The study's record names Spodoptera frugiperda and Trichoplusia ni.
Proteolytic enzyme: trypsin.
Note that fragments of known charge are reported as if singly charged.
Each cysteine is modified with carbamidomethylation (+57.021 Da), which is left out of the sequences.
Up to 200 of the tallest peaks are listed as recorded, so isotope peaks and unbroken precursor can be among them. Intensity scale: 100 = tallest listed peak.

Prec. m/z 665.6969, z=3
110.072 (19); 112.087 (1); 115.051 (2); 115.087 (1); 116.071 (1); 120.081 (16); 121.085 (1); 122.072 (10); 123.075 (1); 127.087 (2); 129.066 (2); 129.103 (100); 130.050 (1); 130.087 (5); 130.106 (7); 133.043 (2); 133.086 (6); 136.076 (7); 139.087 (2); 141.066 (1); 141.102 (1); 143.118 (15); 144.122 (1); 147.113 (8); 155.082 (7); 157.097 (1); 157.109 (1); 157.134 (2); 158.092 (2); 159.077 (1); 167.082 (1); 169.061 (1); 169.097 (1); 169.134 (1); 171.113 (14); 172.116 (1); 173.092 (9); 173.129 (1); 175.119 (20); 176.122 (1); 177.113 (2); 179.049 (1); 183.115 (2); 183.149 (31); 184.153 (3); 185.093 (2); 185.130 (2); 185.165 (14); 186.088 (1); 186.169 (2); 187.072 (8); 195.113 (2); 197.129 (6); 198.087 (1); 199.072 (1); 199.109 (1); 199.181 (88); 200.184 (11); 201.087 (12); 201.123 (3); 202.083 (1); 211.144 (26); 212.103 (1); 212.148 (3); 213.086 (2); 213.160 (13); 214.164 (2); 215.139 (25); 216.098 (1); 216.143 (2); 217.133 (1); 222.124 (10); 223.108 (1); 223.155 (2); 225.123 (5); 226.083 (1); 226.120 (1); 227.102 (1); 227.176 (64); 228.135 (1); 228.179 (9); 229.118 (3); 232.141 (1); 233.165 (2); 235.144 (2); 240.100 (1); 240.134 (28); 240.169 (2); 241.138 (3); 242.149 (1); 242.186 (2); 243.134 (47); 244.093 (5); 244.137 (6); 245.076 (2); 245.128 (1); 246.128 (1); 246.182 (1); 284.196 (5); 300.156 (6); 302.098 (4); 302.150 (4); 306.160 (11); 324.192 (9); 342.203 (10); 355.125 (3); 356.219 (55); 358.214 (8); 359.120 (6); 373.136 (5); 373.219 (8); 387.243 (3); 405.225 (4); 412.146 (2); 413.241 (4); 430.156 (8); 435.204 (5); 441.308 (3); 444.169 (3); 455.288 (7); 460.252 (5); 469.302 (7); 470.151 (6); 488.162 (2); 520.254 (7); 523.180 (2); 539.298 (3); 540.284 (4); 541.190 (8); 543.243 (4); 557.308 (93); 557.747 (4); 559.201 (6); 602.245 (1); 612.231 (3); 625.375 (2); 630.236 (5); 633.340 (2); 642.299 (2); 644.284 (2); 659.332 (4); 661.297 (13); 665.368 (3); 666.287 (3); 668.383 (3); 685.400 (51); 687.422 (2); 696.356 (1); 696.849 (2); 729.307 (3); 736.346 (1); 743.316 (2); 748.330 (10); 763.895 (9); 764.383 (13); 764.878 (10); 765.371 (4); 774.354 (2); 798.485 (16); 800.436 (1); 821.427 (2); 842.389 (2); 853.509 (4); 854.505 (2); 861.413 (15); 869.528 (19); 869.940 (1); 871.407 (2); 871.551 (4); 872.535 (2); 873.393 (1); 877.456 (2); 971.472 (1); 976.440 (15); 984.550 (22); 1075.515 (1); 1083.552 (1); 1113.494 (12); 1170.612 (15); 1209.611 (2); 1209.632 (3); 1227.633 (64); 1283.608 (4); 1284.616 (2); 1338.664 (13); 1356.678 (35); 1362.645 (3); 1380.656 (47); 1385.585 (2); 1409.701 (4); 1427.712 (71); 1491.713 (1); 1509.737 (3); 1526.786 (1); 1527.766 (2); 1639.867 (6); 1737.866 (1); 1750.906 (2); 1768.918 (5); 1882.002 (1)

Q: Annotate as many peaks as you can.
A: 557.308 -> y_5+, 199.181 -> a_2+, 1427.712 -> y_14+, 227.176 -> b_2+, 1227.633 -> y_12+, 356.219 -> b_3+, 685.400 -> y_6+, 243.134 -> int LE, 1356.678 -> y_13+, 215.139 -> int LE-CO, 984.550 -> y_9+, 175.119 -> y_1+, 869.528 -> y_8+, 798.485 -> y_7+, 143.118 -> int VA-CO, 1170.612 -> y_11+, 185.165 -> int LV-CO, 171.113 -> int VA, 1338.664 -> y_13-H2O+, 213.160 -> int LV, 201.087 -> int AE, 200.184 -> a_2+ isotope, 342.203 -> int ELV, 763.895 -> y_15++, 324.192 -> int ELV-H2O, 228.179 -> b_2+ isotope, 173.092 -> int AE-CO, 373.219 -> y_3+, 187.072 -> int EG, 469.302 -> b_4+, 455.288 -> int LELV, 300.156 -> int VAE, 359.120 -> int GGED, 244.137 -> int LE isotope, 1639.867 -> y_16+, 225.123 -> int LE-H2O, 1768.918 -> y_17+, 460.252 -> y_4+, 244.093 -> int EGG, 373.136 -> int EGGE, 284.196 -> int LVA, 413.241 -> int ELVA, 1409.701 -> y_14-H2O+, 302.098 -> int GED, 441.308 -> a_4+, 539.298 -> y_5-H2O+, 1209.632 -> y_12-H2O+, 216.143 -> int LE-CO isotope, 185.130 -> int AI, 242.186 -> int IK, 245.076 -> int ED, 1750.906 -> y_17-H2O+, 158.092 -> y_1-NH3+, 186.169 -> int LV-CO isotope, 185.093 -> int PS, 157.134 -> int AI-CO, 115.051 -> int GG, 214.164 -> int LV isotope, 199.109 -> int PT, 112.087 -> immonium R-NH3, 144.122 -> int VA-CO isotope, 169.061 -> int EG-H2O, 1526.786 -> y_15+, 159.077 -> int EG-CO, 157.097 -> int PS-CO, 172.116 -> int VA isotope, 1882.002 -> y_18+, 226.083 -> int EGG-H2O, 176.122 -> y_1+ isotope, 157.109 -> y_1-H2O+, 167.082 -> int PS-H2O

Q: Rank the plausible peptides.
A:
- ILELVAEGGEDAIKPSPTR	confident

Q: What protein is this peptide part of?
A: SFRICE_007438 (SFRICE_007438, A0A2H1VQ17, Spodoptera frugiperda), residues 362 to 380 (not unique: other genes encoding it, 2).